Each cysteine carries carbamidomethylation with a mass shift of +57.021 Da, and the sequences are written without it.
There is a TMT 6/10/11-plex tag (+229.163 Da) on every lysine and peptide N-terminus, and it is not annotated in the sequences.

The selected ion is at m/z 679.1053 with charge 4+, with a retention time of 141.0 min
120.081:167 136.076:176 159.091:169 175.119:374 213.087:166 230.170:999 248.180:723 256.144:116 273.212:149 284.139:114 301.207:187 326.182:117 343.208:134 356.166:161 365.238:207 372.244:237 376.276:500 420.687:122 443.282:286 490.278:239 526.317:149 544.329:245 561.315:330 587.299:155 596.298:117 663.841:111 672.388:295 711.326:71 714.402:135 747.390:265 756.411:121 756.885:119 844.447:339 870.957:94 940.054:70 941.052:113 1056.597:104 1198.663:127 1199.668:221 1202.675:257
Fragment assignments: 175.12 (y1 +R) | 343.21 (y3 +PA) | 490.28 (y4 +F) | 561.32 (y5 +A) | 747.39 (y6 +W) | 844.45 (y7 +P) | 301.21 (b1 +A) | 372.24 (b2 +A) | 443.28 (b3 +A) | 544.33 (b4 +T) | 672.39 (b5 +Q) | 714.40 (b10^2) | 870.96 (b13^2 +TPD) | 326.18 (y3-NH3) | 526.32 (b4-H2O) | 756.41 (b11-NH3^2) | 273.21 (a1) | 213.09 (int(PD)) | 256.14 (int(PW-CO)) | 284.14 (int(PW)) | 120.08 (immonium F) | 159.09 (immonium W) | 230.17 (whole tag)
Top candidate: AAATQPDAKDTPDEPWAFPAR, 99%
Modified residues: only the fixed ones
Formula: C116[13C]8H187N29[15N]2O37
Intensity explained: 62%
Cleavages seen: 13 of 20
Organism: Homo sapiens
Residues whose order the peaks leave open: P6-D10, T11-D13, P19-A20

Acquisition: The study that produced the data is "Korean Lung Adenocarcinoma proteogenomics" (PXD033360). The specimen is from Homo sapiens. Sample details: material: lung tissue; clinical group: never-smoker lung adenocarcinoma without EGFR or ALK alteration; extract: tryptic peptides, high-pH reversed-phase fraction, global proteome; fraction: 7. Enzyme used for proteolysis: trypsin. Mass spectrometer: Q Exactive. Fragmentation method: HCD.